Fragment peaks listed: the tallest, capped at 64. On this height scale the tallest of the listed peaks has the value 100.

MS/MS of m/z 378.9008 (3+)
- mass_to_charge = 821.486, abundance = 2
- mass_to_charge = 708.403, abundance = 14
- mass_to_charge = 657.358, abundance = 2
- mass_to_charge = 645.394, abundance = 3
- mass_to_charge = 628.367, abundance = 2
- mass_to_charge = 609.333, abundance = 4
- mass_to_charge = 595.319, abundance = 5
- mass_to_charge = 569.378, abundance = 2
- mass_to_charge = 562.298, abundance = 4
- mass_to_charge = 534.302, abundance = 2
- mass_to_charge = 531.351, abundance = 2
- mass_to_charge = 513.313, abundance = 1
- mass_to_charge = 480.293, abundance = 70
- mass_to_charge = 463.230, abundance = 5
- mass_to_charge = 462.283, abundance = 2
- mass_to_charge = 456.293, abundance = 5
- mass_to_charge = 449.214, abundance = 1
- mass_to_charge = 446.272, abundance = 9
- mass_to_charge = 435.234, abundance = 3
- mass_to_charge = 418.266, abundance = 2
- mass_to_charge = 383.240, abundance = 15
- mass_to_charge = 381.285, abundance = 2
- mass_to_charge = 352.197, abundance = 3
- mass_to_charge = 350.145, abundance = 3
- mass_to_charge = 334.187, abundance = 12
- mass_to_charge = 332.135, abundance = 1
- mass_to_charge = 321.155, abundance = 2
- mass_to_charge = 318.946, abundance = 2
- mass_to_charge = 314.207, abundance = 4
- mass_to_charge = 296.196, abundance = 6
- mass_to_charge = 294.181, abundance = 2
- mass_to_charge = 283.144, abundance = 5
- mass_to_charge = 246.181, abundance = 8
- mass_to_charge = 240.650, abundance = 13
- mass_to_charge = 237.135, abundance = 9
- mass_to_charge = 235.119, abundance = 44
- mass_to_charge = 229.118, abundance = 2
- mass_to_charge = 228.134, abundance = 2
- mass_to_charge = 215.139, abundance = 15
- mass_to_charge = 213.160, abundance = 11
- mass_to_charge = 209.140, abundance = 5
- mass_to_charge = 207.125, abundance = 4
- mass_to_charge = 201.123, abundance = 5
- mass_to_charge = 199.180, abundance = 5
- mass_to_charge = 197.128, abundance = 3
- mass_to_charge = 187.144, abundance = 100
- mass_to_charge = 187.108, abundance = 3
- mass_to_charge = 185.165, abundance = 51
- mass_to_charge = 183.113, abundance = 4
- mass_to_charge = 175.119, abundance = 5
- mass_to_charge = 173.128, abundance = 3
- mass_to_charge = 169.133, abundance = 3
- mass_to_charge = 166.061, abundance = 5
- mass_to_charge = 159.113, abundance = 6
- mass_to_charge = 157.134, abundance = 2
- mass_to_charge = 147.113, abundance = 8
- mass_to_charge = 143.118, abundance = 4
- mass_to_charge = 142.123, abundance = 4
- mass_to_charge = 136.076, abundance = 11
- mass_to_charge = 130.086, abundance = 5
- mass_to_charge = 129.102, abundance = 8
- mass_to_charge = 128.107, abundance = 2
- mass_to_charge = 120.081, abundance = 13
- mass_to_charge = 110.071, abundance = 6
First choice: LVTIIDPHVK
Estimated confidence: 99%
Lower-ranked matches: nothing close
Theoretical neutral mass: 1133.6808 Da
Precursor error: -0.2 ppm
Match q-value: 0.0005
Measured neutral mass: 1133.681 Da
Peak assignments:
- mass_to_charge = 821.486, abundance = 2, ann = y7
- mass_to_charge = 708.403, abundance = 14, ann = y6
- mass_to_charge = 657.358, abundance = 2, ann = ?
- mass_to_charge = 645.394, abundance = 3, ann = ?
- mass_to_charge = 628.367, abundance = 2, ann = ?
- mass_to_charge = 609.333, abundance = 4, ann = ?
- mass_to_charge = 595.319, abundance = 5, ann = y5
- mass_to_charge = 569.378, abundance = 2, ann = ?
- mass_to_charge = 562.298, abundance = 4, ann = ?
- mass_to_charge = 534.302, abundance = 2, ann = ?
- mass_to_charge = 531.351, abundance = 2, ann = ?
- mass_to_charge = 513.313, abundance = 1, ann = ?
- mass_to_charge = 480.293, abundance = 70, ann = y4
- mass_to_charge = 463.230, abundance = 5, ann = int. IDPH
- mass_to_charge = 462.283, abundance = 2, ann = y4-H2O
- mass_to_charge = 456.293, abundance = 5, ann = ?
- mass_to_charge = 449.214, abundance = 1, ann = int. DPHV
- mass_to_charge = 446.272, abundance = 9, ann = ?
- mass_to_charge = 435.234, abundance = 3, ann = ?
- mass_to_charge = 418.266, abundance = 2, ann = ?
- mass_to_charge = 383.240, abundance = 15, ann = y3
- mass_to_charge = 381.285, abundance = 2, ann = ?
- mass_to_charge = 352.197, abundance = 3, ann = ?
- mass_to_charge = 350.145, abundance = 3, ann = int. DPH
- mass_to_charge = 334.187, abundance = 12, ann = int. PHV
- mass_to_charge = 332.135, abundance = 1, ann = ?
- mass_to_charge = 321.155, abundance = 2, ann = ?
- mass_to_charge = 318.946, abundance = 2, ann = ?
- mass_to_charge = 314.207, abundance = 4, ann = b3
- mass_to_charge = 296.196, abundance = 6, ann = b3-H2O
- mass_to_charge = 294.181, abundance = 2, ann = ?
- mass_to_charge = 283.144, abundance = 5, ann = ?
- mass_to_charge = 246.181, abundance = 8, ann = y2
- mass_to_charge = 240.650, abundance = 13, ann = y4++
- mass_to_charge = 237.135, abundance = 9, ann = ?
- mass_to_charge = 235.119, abundance = 44, ann = ?
- mass_to_charge = 229.118, abundance = 2, ann = ?
- mass_to_charge = 228.134, abundance = 2, ann = ?
- mass_to_charge = 215.139, abundance = 15, ann = ?
- mass_to_charge = 213.160, abundance = 11, ann = b2
- mass_to_charge = 209.140, abundance = 5, ann = ?
- mass_to_charge = 207.125, abundance = 4, ann = ?
- mass_to_charge = 201.123, abundance = 5, ann = ?
- mass_to_charge = 199.180, abundance = 5, ann = ?
- mass_to_charge = 197.128, abundance = 3, ann = ?
- mass_to_charge = 187.144, abundance = 100, ann = ?
- mass_to_charge = 187.108, abundance = 3, ann = ?
- mass_to_charge = 185.165, abundance = 51, ann = a2
- mass_to_charge = 183.113, abundance = 4, ann = ?
- mass_to_charge = 175.119, abundance = 5, ann = ?
- mass_to_charge = 173.128, abundance = 3, ann = ?
- mass_to_charge = 169.133, abundance = 3, ann = ?
- mass_to_charge = 166.061, abundance = 5, ann = ?
- mass_to_charge = 159.113, abundance = 6, ann = ?
- mass_to_charge = 157.134, abundance = 2, ann = ?
- mass_to_charge = 147.113, abundance = 8, ann = y1
- mass_to_charge = 143.118, abundance = 4, ann = ?
- mass_to_charge = 142.123, abundance = 4, ann = ?
- mass_to_charge = 136.076, abundance = 11, ann = ?
- mass_to_charge = 130.086, abundance = 5, ann = y1-NH3
- mass_to_charge = 129.102, abundance = 8, ann = y1-H2O
- mass_to_charge = 128.107, abundance = 2, ann = ?
- mass_to_charge = 120.081, abundance = 13, ann = ?
- mass_to_charge = 110.071, abundance = 6, ann = immonium H

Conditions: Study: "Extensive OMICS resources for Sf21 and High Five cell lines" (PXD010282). Organisms in this study: Spodoptera frugiperda and Trichoplusia ni. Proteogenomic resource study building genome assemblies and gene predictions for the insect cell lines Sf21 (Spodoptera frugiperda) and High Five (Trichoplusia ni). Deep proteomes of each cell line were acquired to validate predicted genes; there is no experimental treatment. Sample conditions: strain: Sf21; material: cells; extract: tryptic peptides, high pH reversed-phase prefractionated; method: MaxQuant Andromeda peak list, HCD FTMS. Proteins were proteolysed with trypsin. Where isotope peaks gave a fragment's charge, it was converted to its singly charged m/z.